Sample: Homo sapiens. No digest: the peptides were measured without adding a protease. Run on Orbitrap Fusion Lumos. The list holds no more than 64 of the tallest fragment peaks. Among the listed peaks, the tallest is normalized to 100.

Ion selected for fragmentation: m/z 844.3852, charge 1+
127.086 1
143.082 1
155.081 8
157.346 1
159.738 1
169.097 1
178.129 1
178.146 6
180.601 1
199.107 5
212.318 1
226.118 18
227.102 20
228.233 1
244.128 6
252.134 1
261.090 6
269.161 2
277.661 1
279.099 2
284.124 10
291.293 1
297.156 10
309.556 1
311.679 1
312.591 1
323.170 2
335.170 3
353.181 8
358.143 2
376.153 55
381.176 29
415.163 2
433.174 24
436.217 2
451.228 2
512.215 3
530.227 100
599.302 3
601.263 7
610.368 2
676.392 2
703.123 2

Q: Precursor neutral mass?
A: The m/z less the proton mass (1.00728), all multiplied by 1, is 843.378 Da.

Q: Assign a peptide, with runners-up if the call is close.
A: AATAPGPEM (prob. 99%)

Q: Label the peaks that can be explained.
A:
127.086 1 int(PG-CO)
143.082 1 b2
155.081 8 int(PG)
157.346 1 unassigned
159.738 1 unassigned
169.097 1 int(AP)
178.129 1 unassigned
178.146 6 unassigned
180.601 1 unassigned
199.107 5 int(PE-CO)
212.318 1 unassigned
226.118 18 int(APG)
227.102 20 int(PE)
228.233 1 unassigned
244.128 6 b3
252.134 1 int(PGP)
261.090 6 y2-H2O
269.161 2 unassigned
277.661 1 unassigned
279.099 2 y2
284.124 10 int(GPE)
291.293 1 unassigned
297.156 10 b4-H2O
309.556 1 unassigned
311.679 1 unassigned
312.591 1 unassigned
323.170 2 int(APGP)
335.170 3 unassigned
353.181 8 unassigned
358.143 2 y3-H2O
376.153 55 y3
381.176 29 int(PGPE)
415.163 2 y4-H2O
433.174 24 y4
436.217 2 unassigned
451.228 2 b6-H2O
512.215 3 y5-H2O
530.227 100 y5
599.302 3 unassigned
601.263 7 y6
610.368 2 unassigned
676.392 2 unassigned
703.123 2 unassigned

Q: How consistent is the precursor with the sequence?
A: Expected m/z 844.3869; deviation -2.0 ppm.

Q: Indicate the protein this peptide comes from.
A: N-lysine methyltransferase KMT5A (KMT5A, Q9NQR1), residues 64 to 72.

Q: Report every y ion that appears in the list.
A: y2, y3, y4, y5 and y6.